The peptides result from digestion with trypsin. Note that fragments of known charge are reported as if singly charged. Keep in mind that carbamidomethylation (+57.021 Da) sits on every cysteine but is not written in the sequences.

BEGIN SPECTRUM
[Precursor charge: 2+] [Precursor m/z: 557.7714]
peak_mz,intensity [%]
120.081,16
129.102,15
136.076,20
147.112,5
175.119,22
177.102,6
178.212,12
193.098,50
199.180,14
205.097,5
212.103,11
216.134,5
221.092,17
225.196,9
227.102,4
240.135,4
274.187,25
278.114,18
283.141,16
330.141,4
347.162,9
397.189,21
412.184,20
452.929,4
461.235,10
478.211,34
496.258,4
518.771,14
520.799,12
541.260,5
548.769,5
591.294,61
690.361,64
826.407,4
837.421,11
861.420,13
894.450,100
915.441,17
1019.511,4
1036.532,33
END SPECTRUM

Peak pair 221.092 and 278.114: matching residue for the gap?
They sit 57.022 apart, and that matches glycine (G) (residue mass 57.021).

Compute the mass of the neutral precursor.
Multiplying (m/z − 1.00728) by 2 gives a neutral mass of 1113.528 Da.

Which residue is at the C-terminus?
Arginine, written R.

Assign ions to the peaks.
{"120.081": "imm F", "136.076": "imm Y", "175.119": "y1", "177.102": "internal GF-CO", "193.098": "a2", "205.097": "internal GF", "221.092": "b2", "278.114": "b3", "330.141": "y3-NH3", "478.211": "y4", "548.769": "parent-H2O++", "591.294": "y5", "690.361": "y6", "837.421": "y7", "894.450": "y8"}

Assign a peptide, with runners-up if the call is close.
1. GYGFVIMGDR - 0.99